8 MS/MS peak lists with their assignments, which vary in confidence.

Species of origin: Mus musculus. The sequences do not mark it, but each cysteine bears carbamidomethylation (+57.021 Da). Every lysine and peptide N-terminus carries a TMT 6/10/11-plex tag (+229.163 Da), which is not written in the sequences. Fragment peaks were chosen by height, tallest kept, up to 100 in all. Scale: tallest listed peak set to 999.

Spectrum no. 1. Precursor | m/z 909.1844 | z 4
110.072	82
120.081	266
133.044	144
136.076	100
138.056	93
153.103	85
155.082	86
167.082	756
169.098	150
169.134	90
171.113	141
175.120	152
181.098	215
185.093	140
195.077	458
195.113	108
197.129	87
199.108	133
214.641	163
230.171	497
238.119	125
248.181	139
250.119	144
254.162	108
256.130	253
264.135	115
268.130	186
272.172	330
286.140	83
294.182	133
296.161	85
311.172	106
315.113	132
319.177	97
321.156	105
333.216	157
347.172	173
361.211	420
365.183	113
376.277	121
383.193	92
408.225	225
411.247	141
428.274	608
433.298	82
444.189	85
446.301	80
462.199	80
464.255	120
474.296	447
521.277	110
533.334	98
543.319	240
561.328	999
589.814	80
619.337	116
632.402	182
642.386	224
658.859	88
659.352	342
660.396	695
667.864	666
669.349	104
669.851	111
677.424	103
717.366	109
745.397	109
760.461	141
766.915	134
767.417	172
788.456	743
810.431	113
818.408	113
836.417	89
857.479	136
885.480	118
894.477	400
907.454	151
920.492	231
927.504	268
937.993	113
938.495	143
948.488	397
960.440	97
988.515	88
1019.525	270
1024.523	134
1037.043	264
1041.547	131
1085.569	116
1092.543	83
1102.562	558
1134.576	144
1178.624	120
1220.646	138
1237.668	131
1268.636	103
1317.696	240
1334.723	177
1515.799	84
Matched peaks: 175.120 y1 +R, 272.172 y2 +P, 428.274 y3 +R, 214.641 y3 2+, 717.366 y6 +SSD, 927.504 y8 +PL, 464.255 y8 2+, 1041.547 y9 +N, 521.277 y9 2+, 1237.668 y11 +PV, 619.337 y11 2+, 1334.723 y12 +P, 667.864 y12 2+, 766.915 y14 2+ +PT, 810.431 y15 2+ +S, 894.477 y17 2+ +PA, 937.993 y18 2+ +S, 988.515 y19 2+ +T, 659.352 y19 3+, 1037.043 y20 2+ +P, 1085.569 y21 2+ +P, 361.211 b1 +M, 474.296 b2 +L, 561.328 b3 +S, 660.396 b4 +V, 788.456 b5 +Q, 948.488 b6 +C, 1019.525 b7 +A, 254.162 y2-H2O, 411.247 y3-NH3, 1024.523 y9-NH3, 1220.646 y11-NH3, 1317.696 y12-NH3, 658.859 y12-H2O 2+, 1515.799 y14-NH3, 642.386 b4-H2O, 1102.562 b8-H3PO4, 333.216 a1, 446.301 a2, 533.334 a3, 632.402 a4, 760.461 a5, 920.492 a6, 167.082 int(SP-H2O), 169.098 int(PA), 169.134 int(PV-CO), 171.113 int(PT-CO), 181.098 int(PT-H2O), 185.093 int(SP), 195.113 int(PP), 197.129 int(PV), 199.108 int(PT), 238.119 int(SPA-H2O), 256.130 int(SPA), 268.130 int(PTS-H2O), 286.140 int(PTS), 294.182 int(PPV), 296.161 int(PPT), 311.172 int(PVN), 383.193 int(PPTS), 408.225 int(PPVN), 133.044 imm(C(cam)), 230.171 intact tag, 767.417 y14 2+ M+1, 938.495 y18 2+ M+1
Match: MLSVQCAT(+79.97)PS(+79.97)PPTSPASPTPPVNPLSSDRPR (confidence 99%)
PTMs: phosphorylation on T8 and phosphorylation on S10; Measured neutral mass: 3632.708 Da; Order not shown by the fragments: T8-S10, P15-A16, P18-T19, P21-V22, P24-L25, S26-D28

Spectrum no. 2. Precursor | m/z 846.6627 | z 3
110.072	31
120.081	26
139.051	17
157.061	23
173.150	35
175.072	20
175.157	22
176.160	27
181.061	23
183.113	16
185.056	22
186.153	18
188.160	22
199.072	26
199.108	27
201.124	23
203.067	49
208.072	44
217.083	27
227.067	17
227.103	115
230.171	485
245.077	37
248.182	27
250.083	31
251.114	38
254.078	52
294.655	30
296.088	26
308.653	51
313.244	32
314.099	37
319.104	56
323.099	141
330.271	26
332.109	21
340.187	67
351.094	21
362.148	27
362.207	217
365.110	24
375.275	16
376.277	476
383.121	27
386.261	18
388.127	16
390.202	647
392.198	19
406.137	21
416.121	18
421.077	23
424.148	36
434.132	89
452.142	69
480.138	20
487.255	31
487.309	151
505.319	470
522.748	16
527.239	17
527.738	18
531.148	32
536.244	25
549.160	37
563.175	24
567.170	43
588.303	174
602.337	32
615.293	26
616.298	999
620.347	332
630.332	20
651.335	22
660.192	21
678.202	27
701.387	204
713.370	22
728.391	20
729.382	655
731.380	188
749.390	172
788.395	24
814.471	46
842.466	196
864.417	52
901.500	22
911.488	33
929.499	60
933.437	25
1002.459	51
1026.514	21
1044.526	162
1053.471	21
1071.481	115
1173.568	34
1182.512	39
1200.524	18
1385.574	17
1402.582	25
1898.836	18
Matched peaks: 376.277 y1 +K, 505.319 y2 +E, 620.347 y3 +D, 749.390 y4 +E, 864.417 y5 +D, 390.202 b1 +C, 487.255 b2 +P, 616.298 b3 +E, 729.382 b4 +I, 842.466 b5 +L, 929.499 b6 +S, 1044.526 b7 +D, 1173.568 b8 +E, 487.309 y2-H2O, 602.337 y3-H2O, 731.380 y4-H2O, 933.437 y6-H3PO4, 911.488 b6-H2O, 1026.514 b7-H2O, 362.207 a1, 588.303 a3, 701.387 a4, 814.471 a5, 901.500 a6, 175.072 int(SD-CO), 183.113 int(LS-H2O), 185.056 int(SD-H2O), 199.108 int(PE-CO), 201.124 int(LS), 203.067 int(SD), 217.083 int(DE-CO), 227.067 int(DE-H2O), 227.103 int(PE), 245.077 int(DE), 314.099 int(SDE-H2O), 332.109 int(SDE), 340.187 int(PEI), 230.171 intact tag
Match: CPEILSDES(+79.97)S(+79.97)S(+79.97)DEDEK (confidence 99%)
PTMs: phosphorylation on S9, phosphorylation on S10 and phosphorylation on S11; Measured neutral mass: 2536.966 Da; Order not shown by the fragments: none

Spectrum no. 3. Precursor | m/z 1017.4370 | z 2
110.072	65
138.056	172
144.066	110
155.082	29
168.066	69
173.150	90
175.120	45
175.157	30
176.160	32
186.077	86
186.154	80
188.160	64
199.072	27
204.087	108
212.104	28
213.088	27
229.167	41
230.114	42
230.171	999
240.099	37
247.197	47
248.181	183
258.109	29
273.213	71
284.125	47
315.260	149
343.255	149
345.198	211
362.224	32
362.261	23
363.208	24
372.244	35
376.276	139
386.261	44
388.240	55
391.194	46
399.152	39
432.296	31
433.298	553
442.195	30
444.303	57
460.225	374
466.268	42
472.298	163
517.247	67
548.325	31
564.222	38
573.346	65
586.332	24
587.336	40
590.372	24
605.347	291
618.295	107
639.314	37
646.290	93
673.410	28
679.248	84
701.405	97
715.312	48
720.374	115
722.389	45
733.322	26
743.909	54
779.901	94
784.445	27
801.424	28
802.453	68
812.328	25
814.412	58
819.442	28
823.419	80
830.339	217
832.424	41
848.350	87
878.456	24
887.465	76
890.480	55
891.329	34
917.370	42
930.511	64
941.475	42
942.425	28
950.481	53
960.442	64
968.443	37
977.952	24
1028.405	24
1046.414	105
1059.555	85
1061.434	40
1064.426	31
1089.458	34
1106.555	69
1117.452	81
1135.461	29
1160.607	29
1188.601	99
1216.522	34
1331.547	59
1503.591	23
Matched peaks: 376.276 y1 +K, 433.298 y2 +G, 548.325 y3 +D, 605.347 y4 +G, 720.374 y5 +D, 819.442 y6 +V, 890.480 y7 +A, 345.198 b1 +D, 460.225 b2 +D, 517.247 b3 +G, 646.290 b4 +Q(+0.98), 733.322 b5 +S, 848.350 b6 +D, 587.336 y4-H2O, 715.312 b5-H2O, 830.339 b6-H2O, 917.370 b7-H3PO4, 1046.414 b8-H3PO4, 1117.452 b9-H3PO4, 1216.522 b10-H3PO4, 1331.547 b11-H3PO4, 1503.591 b13-H3PO4, 618.295 a4, 968.443 p-H3PO4 2+, 230.171 intact tag
Match: DDGQ(+0.98)SDS(+79.97)Q(+0.98)AVDGDGK (confidence 70%); or DDGQ(+0.98)S(+79.97)DSQ(+0.98)AVDGDGK (confidence 30%)
Positional isomers that this scan does not fully resolve.
Measured neutral mass: 2032.859 Da

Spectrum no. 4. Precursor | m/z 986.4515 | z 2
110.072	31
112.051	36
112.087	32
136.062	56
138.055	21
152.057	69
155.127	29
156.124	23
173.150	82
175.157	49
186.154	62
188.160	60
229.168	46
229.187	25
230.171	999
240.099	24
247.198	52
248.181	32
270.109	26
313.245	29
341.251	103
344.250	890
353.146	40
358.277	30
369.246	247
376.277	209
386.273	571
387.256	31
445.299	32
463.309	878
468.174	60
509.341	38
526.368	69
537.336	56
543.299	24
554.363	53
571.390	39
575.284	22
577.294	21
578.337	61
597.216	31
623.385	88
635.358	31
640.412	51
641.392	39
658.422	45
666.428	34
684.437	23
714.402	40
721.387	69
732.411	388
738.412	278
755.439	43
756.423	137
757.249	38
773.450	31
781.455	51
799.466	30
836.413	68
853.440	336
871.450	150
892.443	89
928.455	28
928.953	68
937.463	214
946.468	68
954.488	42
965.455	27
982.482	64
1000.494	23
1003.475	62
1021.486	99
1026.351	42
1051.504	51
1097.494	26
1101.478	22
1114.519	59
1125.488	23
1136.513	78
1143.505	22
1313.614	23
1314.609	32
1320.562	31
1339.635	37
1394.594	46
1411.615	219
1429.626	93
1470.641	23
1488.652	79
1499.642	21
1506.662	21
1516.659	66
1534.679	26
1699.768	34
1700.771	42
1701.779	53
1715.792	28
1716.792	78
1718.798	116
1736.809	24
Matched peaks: 376.277 y1 +K, 463.309 y2 +S, 578.337 y3 +D, 635.358 y4 +G, 732.411 y5 +P, 892.443 y6 +C, 1021.486 y7 +E, 1136.513 y8 +D, 386.273 b1 +R, 554.363 b3 +PA, 445.299 y2-H2O, 714.402 y5-H2O, 1003.475 y7-H2O, 1488.652 y12-H3PO4, 537.336 b3-NH3, 623.385 b4-H3PO4, 738.412 b5-H3PO4, 853.440 b6-H3PO4, 982.482 b7-H3PO4, 1411.615 b11-H3PO4, 358.277 a1, 526.368 a3, 937.463 p-H3PO4 2+, 270.109 int(PGD), 112.087 imm(R-NH3), 230.171 intact tag
Match: RPAS(+79.97)DDECPGDSK (confidence 99%)
PTMs: phosphorylation on S4; Measured neutral mass: 1970.888 Da; Order not shown by the fragments: P2-A3, S4-D5

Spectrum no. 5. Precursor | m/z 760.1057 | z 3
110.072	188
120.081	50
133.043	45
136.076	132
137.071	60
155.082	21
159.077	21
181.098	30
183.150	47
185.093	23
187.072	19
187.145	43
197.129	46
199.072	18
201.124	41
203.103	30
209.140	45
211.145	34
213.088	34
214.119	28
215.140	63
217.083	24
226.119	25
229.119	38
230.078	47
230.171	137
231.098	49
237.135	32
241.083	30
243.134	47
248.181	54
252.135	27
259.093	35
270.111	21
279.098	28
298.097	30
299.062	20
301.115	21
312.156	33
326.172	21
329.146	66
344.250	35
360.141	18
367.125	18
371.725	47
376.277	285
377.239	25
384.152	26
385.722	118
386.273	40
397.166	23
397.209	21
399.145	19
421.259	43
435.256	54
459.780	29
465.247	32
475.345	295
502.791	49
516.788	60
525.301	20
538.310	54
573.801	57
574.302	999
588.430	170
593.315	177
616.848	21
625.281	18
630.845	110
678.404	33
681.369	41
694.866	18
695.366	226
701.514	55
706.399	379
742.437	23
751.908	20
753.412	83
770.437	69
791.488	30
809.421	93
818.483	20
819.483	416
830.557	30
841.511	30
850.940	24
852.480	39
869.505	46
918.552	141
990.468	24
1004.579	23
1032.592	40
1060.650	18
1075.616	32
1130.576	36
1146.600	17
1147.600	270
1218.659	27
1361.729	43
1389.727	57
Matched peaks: 376.277 y1 +K, 475.345 y2 +V, 588.430 y3 +L, 701.514 y4 +L, 830.557 y5 +E, 1060.650 y7 +TE, 377.239 b1 +F, 593.315 b3 +SE, 706.399 b4 +L, 819.483 b5 +I, 918.552 b6 +V, 1032.592 b7 +N, 1218.659 b9 +N(+0.98)A, 678.404 a4, 791.488 a5, 301.115 int(NN(+0.98)A), 329.146 int(VNN(+0.98)), 360.141 int(TEE), 120.081 imm(F), 230.171 intact tag
Match: FSELIVNN(+0.98)ATEELLVK (confidence 98%)
PTMs: deamidation on N8; Measured neutral mass: 2277.295 Da; Order not shown by the fragments: S2-E3, N8-A9, T10-E11

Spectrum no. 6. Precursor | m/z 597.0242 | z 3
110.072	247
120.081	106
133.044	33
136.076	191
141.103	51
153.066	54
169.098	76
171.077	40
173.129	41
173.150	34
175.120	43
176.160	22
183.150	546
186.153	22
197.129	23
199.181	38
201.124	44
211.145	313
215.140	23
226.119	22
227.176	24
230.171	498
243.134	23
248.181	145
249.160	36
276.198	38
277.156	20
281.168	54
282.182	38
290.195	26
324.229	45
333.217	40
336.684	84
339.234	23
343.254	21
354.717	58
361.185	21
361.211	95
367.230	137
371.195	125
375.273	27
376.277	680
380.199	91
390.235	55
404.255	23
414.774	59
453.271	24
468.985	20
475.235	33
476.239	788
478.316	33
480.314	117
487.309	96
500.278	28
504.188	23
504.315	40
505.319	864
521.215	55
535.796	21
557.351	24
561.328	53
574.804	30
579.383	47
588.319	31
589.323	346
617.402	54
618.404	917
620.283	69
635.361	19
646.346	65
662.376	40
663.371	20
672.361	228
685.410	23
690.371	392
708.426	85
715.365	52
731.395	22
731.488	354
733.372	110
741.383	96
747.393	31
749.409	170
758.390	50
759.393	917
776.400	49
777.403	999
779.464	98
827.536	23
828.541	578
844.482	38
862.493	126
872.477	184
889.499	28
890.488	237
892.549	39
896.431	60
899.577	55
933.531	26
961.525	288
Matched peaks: 376.277 y1 +K, 505.319 y2 +E, 618.404 y3 +L, 731.488 y4 +L, 828.541 y5 +P, 414.774 y5 2+, 899.577 y6 +A, 361.211 b1 +M, 476.239 b2 +N(+0.98), 589.323 b3 +I, 690.371 b4 +T, 777.403 b5 +S, 890.488 b6 +I, 961.525 b7 +A, 487.309 y2-H2O, 672.361 b4-H2O, 759.393 b5-H2O, 872.477 b6-H2O, 333.217 a1, 561.328 a3, 662.376 a4, 749.409 a5, 862.493 a6, 933.531 a7, 141.103 int(AP-CO), 169.098 int(AP), 173.129 int(SI-CO), 183.150 int(PL-CO), 197.129 int(IT-H2O), 199.181 int(LL-CO), 201.124 int(SI), 211.145 int(PL), 215.140 int(IT), 227.176 int(LL), 243.134 int(LE), 282.182 int(IAP), 324.229 int(PLL), 453.271 int(PLLE), 230.171 intact tag, 663.371 a4 M+1
Match: MN(+0.98)ITSIAPLLEK (confidence 99%)
PTMs: deamidation on N2; Measured neutral mass: 1788.051 Da; Order not shown by the fragments: none

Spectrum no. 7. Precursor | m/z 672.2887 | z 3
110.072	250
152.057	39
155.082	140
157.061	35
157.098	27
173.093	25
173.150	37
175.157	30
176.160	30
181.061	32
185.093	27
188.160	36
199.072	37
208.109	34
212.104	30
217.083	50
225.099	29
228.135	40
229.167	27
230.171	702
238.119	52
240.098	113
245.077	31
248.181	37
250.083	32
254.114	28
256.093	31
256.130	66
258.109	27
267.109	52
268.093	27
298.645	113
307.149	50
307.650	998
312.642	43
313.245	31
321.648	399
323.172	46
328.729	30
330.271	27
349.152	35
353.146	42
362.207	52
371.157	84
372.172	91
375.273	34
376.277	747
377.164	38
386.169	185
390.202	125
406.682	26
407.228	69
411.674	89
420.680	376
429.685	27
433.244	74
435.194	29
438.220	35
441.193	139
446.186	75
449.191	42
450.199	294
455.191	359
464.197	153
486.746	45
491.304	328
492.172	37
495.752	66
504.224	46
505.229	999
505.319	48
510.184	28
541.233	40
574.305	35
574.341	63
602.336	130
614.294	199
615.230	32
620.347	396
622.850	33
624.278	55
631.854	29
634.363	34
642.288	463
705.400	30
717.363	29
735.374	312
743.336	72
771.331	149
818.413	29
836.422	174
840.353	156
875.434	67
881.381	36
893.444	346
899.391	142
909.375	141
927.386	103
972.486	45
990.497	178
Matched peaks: 376.277 y1 +K, 491.304 y2 +D, 620.347 y3 +E, 735.374 y4 +D, 836.422 y5 +T, 893.444 y6 +G, 990.497 y7 +P, 495.752 y7 2+, 390.202 b1 +C, 505.229 b2 +D, 642.288 b3 +H, 321.648 b3 2+, 771.331 b4 +E, 386.169 b4 2+, 602.336 y3-H2O, 717.363 y4-H2O, 818.413 y5-H2O, 875.434 y6-H2O, 438.220 y6-H2O 2+, 972.486 y7-H2O, 486.746 y7-H2O 2+, 624.278 b3-H2O, 312.642 b3-H2O 2+, 377.164 b4-H2O 2+, 840.353 b5-H3PO4, 420.680 b5-H3PO4 2+, 927.386 b6-H3PO4, 464.197 b6-H3PO4 2+, 541.233 b8-H3PO4 2+, 362.207 a1, 614.294 a3, 743.336 a4, 155.082 int(PG), 157.098 int(SP-CO), 185.093 int(SP), 199.072 int(TD-H2O), 217.083 int(TD), 238.119 int(PGT-H2O), 245.077 int(DE), 256.130 int(PGT), 267.109 int(HE), 371.157 int(PGTD), 615.230 int(PGTDED), 110.072 imm(H), 230.171 intact tag
Match: CDHES(+79.97)SPGTDEDK (confidence 65%); or CDHESS(+79.97)PGTDEDK (confidence 35%)
Positional isomers that this scan does not fully resolve.
Measured neutral mass: 2013.844 Da

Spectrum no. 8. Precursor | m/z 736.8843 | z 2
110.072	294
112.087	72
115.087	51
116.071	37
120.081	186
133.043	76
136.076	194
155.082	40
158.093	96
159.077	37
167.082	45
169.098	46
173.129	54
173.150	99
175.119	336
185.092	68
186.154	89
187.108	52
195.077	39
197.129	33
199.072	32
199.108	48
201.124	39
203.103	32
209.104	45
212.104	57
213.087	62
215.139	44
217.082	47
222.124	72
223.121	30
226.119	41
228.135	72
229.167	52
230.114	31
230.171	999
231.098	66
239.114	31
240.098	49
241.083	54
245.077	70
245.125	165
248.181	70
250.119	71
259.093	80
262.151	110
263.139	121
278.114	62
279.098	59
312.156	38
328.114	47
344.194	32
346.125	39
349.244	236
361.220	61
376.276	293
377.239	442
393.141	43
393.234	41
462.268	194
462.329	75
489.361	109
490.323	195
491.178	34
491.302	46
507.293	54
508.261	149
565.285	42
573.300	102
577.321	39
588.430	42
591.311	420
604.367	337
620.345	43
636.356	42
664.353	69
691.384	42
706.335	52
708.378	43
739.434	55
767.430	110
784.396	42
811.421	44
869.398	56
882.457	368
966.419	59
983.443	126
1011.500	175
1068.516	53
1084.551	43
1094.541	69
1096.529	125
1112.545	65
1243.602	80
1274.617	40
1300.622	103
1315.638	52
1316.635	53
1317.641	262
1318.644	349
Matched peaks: 175.119 y1 +R, 262.151 y2 +S, 361.220 y3 +V, 462.268 y4 +T, 591.311 y5 +Q(+0.98), 706.335 y6 +N(+0.98), 869.398 y7 +Y, 983.443 y8 +N, 1096.529 y9 +I, 377.239 b1 +F, 490.323 b2 +I, 604.367 b3 +N, 767.430 b4 +Y, 882.457 b5 +N(+0.98), 1011.500 b6 +Q(+0.98), 1112.545 b7 +T, 158.093 y1-NH3, 245.125 y2-NH3, 344.194 y3-NH3, 573.300 y5-H2O, 966.419 y8-NH3, 1094.541 b7-H2O, 349.244 a1, 462.329 a2, 739.434 a4, 1084.551 a7, 169.098 int(VS-H2O), 173.129 int(TV-CO), 187.108 int(VS), 201.124 int(TV), 203.103 int(Q(+0.98)T-CO), 213.087 int(Q(+0.98)T-H2O), 217.082 int(N(+0.98)Q(+0.98)-CO), 228.135 int(IN), 231.098 int(Q(+0.98)T), 245.077 int(N(+0.98)Q(+0.98)), 250.119 int(NY-CO), 278.114 int(NY), 279.098 int(YN(+0.98)), 328.114 int(N(+0.98)Q(+0.98)T-H2O), 346.125 int(N(+0.98)Q(+0.98)T), 393.141 int(NYN(+0.98)), 112.087 imm(R-NH3), 120.081 imm(F), 136.076 imm(Y), 230.171 intact tag
Match: FINYN(+0.98)Q(+0.98)TVSR (confidence 99%)
PTMs: deamidation on N5 and deamidation on Q6; Measured neutral mass: 1471.754 Da; Order not shown by the fragments: none